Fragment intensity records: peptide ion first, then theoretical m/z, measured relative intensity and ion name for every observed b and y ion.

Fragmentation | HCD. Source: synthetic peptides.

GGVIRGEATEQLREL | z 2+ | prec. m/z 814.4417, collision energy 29
132.102 3 y1+
214.119 47 b3+
261.145 6 y2+
327.203 14 b4+
417.246 15 y3+
483.304 45 b5+
485.751 6 b10++
530.330 14 y4+
549.781 13 b11++
651.344 10 y11++
658.388 53 y5+
669.368 35 b7+
684.373 100 b13++
707.886 7 y12++
740.405 27 b8+
748.894 68 b14++
757.420 11 y13++
785.931 14 y14++
787.431 11 y6+
841.453 17 b9+
888.479 17 y7+
959.516 56 y8+
970.495 62 b10+
1088.558 9 y9+
1098.554 38 b11+
1145.580 83 y10+
1211.638 19 b12+

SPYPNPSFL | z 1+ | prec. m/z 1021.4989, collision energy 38
132.102 3 y1+
185.092 100 b2+
279.170 68 y2+
348.155 40 b3+
366.202 14 y3+
463.255 97 y4+
559.251 9 b5+
577.298 6 y5+
674.351 9 y6+
837.414 2 y7+

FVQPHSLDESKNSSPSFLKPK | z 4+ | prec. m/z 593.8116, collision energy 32
147.113 6 y1+
244.166 52 y2+
247.144 15 b2+
316.710 4 y5++
372.261 14 y3+
375.203 6 b3+
408.753 21 y7++
440.582 2 y12+++
452.269 2 y8++
485.345 10 y4+
552.806 4 y10++
616.854 3 y11++
632.413 12 y5+
634.330 27 y17+++
660.370 8 y12++
666.681 100 y18+++
696.346 9 b6+
719.445 12 y6+
724.891 4 y13++
735.355 2 b13++
778.871 3 b14++
782.404 4 y14++
816.498 31 y7+
838.946 5 y15++
882.462 23 y16++
903.530 6 y8+
950.992 7 y17++
990.562 9 y9+
999.518 18 y18++
1104.605 7 y10+

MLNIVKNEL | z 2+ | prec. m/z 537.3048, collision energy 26
132.102 13 y1+
245.132 57 b2+
261.145 1 y2+
358.221 1 y6++
359.175 54 b3+
375.187 6 y3+
407.236 1 b7++
415.243 3 y7++
471.758 8 b8++
472.259 20 b4+
503.282 37 y4+
571.327 6 b5+
602.351 76 y5+
715.435 26 y6+
813.465 10 b7+
829.478 100 y7+

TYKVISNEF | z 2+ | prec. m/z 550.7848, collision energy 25
166.086 100 y1+
265.118 27 b2+
295.129 17 y2+
393.213 12 b3+
403.724 7 b7++
409.172 6 y3+
468.245 30 b8++
492.282 37 b4+
496.204 22 y4+
605.366 66 b5+
609.288 5 y5+
692.398 16 b6+
708.356 5 y6+
806.441 28 b7+
836.451 52 y7+
935.483 63 b8+
999.515 5 y8+

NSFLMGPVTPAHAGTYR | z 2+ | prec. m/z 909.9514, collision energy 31
175.119 8 y1+
202.082 11 b2+
349.151 68 b3+
436.722 5 y8++
462.235 20 b4+
487.246 7 y9++
496.251 5 y4+
567.289 13 y5+
585.307 13 y11++
613.817 21 y12++
679.338 5 y13++
704.347 7 y6+
735.880 7 y14++
872.437 55 y8+
973.485 20 y9+
1169.606 59 y11+
1226.628 100 y12+
1357.668 62 y13+
1470.752 13 y14+

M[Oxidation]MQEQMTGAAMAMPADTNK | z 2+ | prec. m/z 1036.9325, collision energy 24
147.113 2 y1+
261.156 3 y2+
279.083 9 b2+
362.203 7 y3+
407.142 9 b3+
477.230 4 y4+
536.184 12 b4+
548.267 2 y5+
645.320 100 y6+
664.243 12 b5+
776.361 33 y7+
795.283 12 b6+
847.398 21 y8+
896.331 8 b7+
897.895 5 y17++
953.353 3 b8+
978.438 21 y9+
1024.390 9 b9+
1049.475 24 y10+
1095.427 12 b10+
1120.513 10 y11+
1177.534 33 y12+
1226.467 8 b11+
1278.582 37 y13+
1297.504 16 b12+
1409.622 22 y14+
1428.545 19 b13+
1537.681 14 y15+
1666.723 7 y16+
1794.782 4 y17+

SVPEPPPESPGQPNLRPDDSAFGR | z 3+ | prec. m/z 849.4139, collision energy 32
175.119 5 y1+
187.108 5 b2+
284.160 5 b3+
413.203 3 b4+
432.696 1 y8++
450.246 1 y4+
510.256 1 b5+
537.278 33 y5+
567.289 1 y10++
652.305 19 y6+
672.836 11 y12++
736.866 2 y13++
765.376 10 y14++
813.903 35 y15++
857.419 37 y16++
864.385 5 y8+
921.940 11 y17++
970.466 100 y18++
1018.993 59 y19++
1020.486 6 y9+
1067.519 75 y20++
1132.041 3 y21++
1180.567 14 y22++

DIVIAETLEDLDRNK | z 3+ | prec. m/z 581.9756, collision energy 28
147.113 2 y1+
209.132 1 y3++
229.118 33 b2+
261.156 1 y2+
323.188 1 y5++
328.187 15 b3+
417.257 3 y3+
441.271 2 b4+
445.222 1 y7++
501.764 1 y8++
512.308 1 b5+
532.284 1 y4+
552.288 4 y9++
616.810 10 y10++
645.368 3 y5+
652.328 51 y11++
708.870 67 y12++
742.386 1 b13++
742.398 1 b7+
758.404 100 y13++
760.395 3 y6+
889.437 3 y7+
1002.521 1 y8+
1103.569 2 y9+
1232.612 1 y10+
1303.649 1 y11+

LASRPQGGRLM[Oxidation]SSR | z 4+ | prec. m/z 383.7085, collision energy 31
175.119 5 y1+
185.128 4 b2+
262.151 1 y2+
305.155 1 y5++
349.183 4 y3+
368.857 4 y10+++
383.205 1 y6++
420.891 1 y11+++
440.227 7 y8++
449.902 49 y12+++
453.238 5 b13+++
473.581 100 y13+++
496.218 2 y4+
504.256 1 y9++
552.783 15 y10++
609.302 2 y5+

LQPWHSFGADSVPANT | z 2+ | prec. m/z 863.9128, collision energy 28
120.066 1 y1+
234.108 18 y2+
242.150 9 b2+
305.146 3 y3+
339.203 1 b3+
402.198 100 y4+
501.267 2 y5+
525.282 1 b4+
570.267 1 b10++
613.783 2 b11++
662.341 5 b5+
663.317 2 b12++
703.326 1 y7+
711.844 1 b13++
743.341 2 y14++
749.373 3 b6+
804.384 1 b15++
896.441 3 b7+
953.463 1 b8+
1024.500 3 b9+
1065.485 1 y11+
1139.527 5 b10+
1202.544 1 y12+
1226.559 7 b11+
1325.627 30 b12+
1485.676 4 y14+
1493.717 2 b14+